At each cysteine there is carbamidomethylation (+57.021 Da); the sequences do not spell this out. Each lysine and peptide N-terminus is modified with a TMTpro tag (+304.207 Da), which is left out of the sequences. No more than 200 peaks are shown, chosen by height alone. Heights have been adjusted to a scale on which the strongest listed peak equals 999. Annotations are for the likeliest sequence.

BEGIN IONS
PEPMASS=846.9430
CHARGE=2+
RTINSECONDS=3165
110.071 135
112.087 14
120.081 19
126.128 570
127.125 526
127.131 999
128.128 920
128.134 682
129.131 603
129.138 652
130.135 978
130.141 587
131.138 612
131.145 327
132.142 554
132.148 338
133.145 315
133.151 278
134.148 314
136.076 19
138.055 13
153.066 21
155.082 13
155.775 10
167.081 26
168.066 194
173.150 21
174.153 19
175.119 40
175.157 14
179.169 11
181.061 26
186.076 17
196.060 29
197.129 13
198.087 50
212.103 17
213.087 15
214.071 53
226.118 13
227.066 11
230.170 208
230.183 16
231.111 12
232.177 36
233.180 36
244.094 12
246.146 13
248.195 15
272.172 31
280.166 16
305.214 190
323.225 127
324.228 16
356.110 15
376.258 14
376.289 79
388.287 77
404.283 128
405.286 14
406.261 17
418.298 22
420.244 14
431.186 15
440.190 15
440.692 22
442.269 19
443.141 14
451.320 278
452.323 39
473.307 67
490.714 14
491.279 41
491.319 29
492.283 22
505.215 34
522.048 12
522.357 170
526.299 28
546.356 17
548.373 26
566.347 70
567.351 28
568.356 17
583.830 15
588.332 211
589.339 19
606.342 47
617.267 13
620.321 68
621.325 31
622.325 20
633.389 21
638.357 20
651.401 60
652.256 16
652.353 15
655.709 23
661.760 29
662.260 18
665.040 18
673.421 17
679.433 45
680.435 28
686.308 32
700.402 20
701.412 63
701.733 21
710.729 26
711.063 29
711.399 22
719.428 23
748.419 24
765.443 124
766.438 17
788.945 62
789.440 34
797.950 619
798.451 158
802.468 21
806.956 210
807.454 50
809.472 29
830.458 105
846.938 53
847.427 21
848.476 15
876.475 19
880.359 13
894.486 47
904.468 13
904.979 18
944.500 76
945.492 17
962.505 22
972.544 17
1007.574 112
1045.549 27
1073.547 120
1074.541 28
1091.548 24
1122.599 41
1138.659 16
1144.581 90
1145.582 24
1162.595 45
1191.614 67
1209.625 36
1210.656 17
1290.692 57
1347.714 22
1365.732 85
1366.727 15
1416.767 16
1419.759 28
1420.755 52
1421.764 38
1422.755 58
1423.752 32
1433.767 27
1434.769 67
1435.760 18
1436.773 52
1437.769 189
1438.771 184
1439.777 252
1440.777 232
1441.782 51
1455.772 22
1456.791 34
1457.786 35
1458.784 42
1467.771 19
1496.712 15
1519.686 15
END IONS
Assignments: 126.13: reporter, 127.13: reporter, 127.13: reporter, 128.13: reporter, 128.13: reporter, 129.13: reporter, 129.14: reporter, 130.14: reporter, 130.14: reporter, 131.14: reporter, 131.15: reporter, 132.14: reporter, 132.15: reporter, 133.15: reporter, 133.15: reporter, 134.15: reporter, 244.09: internal EN, 305.21: cleaved tag, 376.29: a1, 404.28: b1, 405.29: b1 isotope, 451.32: y1, 452.32: y1 isotope, 473.31: b2-H3PO4, 522.36: y2, 588.33: b3-H3PO4, 589.34: b3-H3PO4 isotope, 633.39: y3-H2O, 651.40: y3, 686.31: b3, 701.41: b4-H3PO4, 748.42: y4-NH3, 765.44: y4, 797.95: p-H3PO4 2+, 798.45: p-H3PO4 2+ isotope, 830.46: b5-H3PO4, 846.94: p 2+, 876.48: y5-H2O, 894.49: y5, 944.50: b6-H3PO4, 1007.57: y6, 1073.55: b7-H3PO4, 1122.60: y7, 1144.58: b8-H3PO4, 1145.58: b8-H3PO4 isotope, 1191.61: y8-H3PO4
Candidates, best first:
- VS[+79.9663]DLENEAK: 99%
Mods: phosphorylation on S2
Theoretical neutral mass: 1691.8628 Da
Precursor error: +5.1 ppm
Explained intensity: 72%
Cleavages seen: 8 of 8
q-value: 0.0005
Organism: Homo sapiens
Order not fixed by the main ion series: none

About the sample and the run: The sample was sourced from Homo sapiens. Experimental condition: strain: HEC-50B; material: cells; time: 12 days culture; extract: phosphopeptides (Fe-NTA enrichment); mixed conditions: wild type and MAPK14 knockout, 2D monolayer and 3D spheroid; fraction: 2. Proteolysis: trypsin. Precursors were fragmented using HCD; instrument: Orbitrap Exploris 480.